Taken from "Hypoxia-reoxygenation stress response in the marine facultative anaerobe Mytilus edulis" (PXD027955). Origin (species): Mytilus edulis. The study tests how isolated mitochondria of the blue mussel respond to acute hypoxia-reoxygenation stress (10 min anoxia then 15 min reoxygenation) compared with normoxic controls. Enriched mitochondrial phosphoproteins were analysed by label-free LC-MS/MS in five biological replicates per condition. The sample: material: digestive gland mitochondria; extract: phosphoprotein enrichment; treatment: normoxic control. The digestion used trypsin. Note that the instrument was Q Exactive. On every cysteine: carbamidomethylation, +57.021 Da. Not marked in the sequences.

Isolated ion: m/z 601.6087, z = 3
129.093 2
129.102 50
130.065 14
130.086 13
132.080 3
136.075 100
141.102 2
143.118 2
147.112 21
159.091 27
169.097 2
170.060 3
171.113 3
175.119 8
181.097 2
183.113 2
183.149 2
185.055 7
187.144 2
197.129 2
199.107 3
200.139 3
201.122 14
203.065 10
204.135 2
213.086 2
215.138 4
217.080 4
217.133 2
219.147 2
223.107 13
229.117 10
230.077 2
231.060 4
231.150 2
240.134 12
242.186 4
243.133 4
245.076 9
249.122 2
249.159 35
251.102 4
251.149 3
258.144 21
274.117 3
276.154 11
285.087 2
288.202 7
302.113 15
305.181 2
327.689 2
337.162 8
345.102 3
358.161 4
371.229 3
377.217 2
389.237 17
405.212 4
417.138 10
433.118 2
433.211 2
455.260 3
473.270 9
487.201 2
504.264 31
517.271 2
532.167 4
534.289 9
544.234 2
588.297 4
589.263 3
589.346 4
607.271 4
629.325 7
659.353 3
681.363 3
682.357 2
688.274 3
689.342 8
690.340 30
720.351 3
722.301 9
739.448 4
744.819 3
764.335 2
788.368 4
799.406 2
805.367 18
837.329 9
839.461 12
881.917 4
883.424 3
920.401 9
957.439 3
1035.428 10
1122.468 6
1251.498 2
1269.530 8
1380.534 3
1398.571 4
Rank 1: YLKEFSDDDWDLEK
Chance of being right: 99%
Mods: none; Chemical formula: C82H115N17O29; Calculated monoisotopic mass: 1801.8047 Da; Backbone bonds with an ion: 11 of 13; Protein's organism: Mytilus edulis; Observed mass: 1801.804 Da
Assigned peaks: {"y1 +K": 147.112, "y2 +E": 276.154, "y3 +L": 389.237, "y4 +D": 504.264, "y5 +W": 690.340, "y6 +D": 805.367, "y7 +D": 920.401, "y8 +D": 1035.428, "y9 +S": 1122.468, "y10 +F": 1269.530, "y11 +E": 1398.571, "b4": 534.289, "b5 +F": 681.363, "b7 +SD": 883.424, "b12(2+)": 764.335, "y1-H2O": 129.102, "y1-NH3": 130.086, "y2-H2O": 258.144, "y3-H2O": 371.229, "y5-NH3(2+)": 337.162, "y10-H2O": 1251.498, "y11-H2O": 1380.534, "b4-NH3": 517.271, "b7-H2O(2+)": 433.211, "a2": 249.159, "int. SD-H2O": 185.055, "int. DL-CO": 201.122, "int. SD": 203.065, "int. LE-CO": 215.138, "int. DL": 229.117, "int. DD": 231.060, "int. LK": 242.186, "int. LE": 243.133, "int. DW-CO": 274.117, "int. DW": 302.113, "int. DLE": 358.161, "int. KEF": 405.212, "int. DDW": 417.138, "int. SDDD": 433.118, "int. DDDW": 532.167, "imm Y": 136.075, "imm W": 159.091}